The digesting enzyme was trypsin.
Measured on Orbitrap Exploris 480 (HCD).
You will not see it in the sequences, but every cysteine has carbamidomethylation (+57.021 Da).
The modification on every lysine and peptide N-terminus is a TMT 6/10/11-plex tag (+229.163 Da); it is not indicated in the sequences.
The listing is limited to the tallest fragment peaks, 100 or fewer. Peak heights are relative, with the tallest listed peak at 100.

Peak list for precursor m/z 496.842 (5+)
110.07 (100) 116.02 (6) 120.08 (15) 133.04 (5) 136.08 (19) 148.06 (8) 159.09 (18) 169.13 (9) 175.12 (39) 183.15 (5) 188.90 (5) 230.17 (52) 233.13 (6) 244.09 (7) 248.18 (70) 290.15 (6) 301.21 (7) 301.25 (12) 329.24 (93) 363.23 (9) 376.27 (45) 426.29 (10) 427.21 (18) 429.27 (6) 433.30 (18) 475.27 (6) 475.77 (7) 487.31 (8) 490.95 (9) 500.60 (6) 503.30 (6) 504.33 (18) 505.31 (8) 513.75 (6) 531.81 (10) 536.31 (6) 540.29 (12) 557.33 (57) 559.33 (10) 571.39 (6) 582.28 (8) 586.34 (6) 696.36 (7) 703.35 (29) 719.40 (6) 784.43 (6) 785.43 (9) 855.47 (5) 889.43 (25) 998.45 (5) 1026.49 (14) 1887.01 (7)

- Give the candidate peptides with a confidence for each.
  VPMM(ox)LQDQEHHWYLHDR
Estimated confidence: 0.98

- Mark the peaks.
  110.07 is imm H, 136.08 is imm Y, 159.09 is imm W, 175.12 is y1, 230.17 is whole tag, 244.09 is int QD, 290.15 is y2, 301.25 is a1, 329.24 is b1, 426.29 is b2, 427.21 is y3, 513.75 is y7++, 540.29 is y4, 557.33 is b3, 582.28 is y8++, 703.35 is y5, 889.43 is y6, 1026.49 is y7

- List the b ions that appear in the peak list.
  b1, b2 and b3.